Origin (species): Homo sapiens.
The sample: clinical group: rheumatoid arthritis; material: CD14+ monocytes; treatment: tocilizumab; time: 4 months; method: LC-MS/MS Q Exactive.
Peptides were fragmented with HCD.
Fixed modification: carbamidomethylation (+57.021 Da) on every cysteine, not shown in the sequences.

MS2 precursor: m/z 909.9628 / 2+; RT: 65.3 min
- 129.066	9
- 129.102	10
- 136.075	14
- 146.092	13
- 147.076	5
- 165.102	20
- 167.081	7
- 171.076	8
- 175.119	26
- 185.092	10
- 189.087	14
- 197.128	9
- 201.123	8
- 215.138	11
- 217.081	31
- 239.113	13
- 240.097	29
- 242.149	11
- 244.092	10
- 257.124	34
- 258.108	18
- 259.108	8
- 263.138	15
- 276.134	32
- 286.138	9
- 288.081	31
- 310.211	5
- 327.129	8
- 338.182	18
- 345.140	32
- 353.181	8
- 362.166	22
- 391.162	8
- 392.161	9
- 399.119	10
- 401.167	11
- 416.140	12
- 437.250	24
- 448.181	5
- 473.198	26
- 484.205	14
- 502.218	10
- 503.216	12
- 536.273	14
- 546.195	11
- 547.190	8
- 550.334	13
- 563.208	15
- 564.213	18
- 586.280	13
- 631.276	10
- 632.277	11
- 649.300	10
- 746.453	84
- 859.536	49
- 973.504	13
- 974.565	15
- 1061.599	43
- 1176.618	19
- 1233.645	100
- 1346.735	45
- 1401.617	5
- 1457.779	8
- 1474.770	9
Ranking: {"SEQQLGDSDIPVIVYR": "very strong"}
Calculated mass: 1817.9159 Da; Mass error: -2.7 ppm; Backbone bonds with an ion: 13 of 15; Source protein: Arf-GAP with Rho-GAP domain, ANK repeat and PH domain-containing protein 1 (ARAP1, Q96P48); Location: 961-976; Order not fixed by the main ion series: S1-E2, P11-V12
Fragment ions:
136.075	imm Y
175.119	y1
189.087	a2
197.128	internal PV
217.081	b2
240.097	internal EQ-H2O
242.149	internal QL
257.124	internal QQ
258.108	internal EQ
263.138	internal VY
286.138	internal LGD
310.211	internal IPV
327.129	b3-H2O
338.182	y2
345.140	b3
437.250	y3
473.198	b4
550.334	y4
586.280	b5
746.453	y6
859.536	y7
974.565	y8
1061.599	y9
1176.618	y10
1233.645	y11
1346.735	y12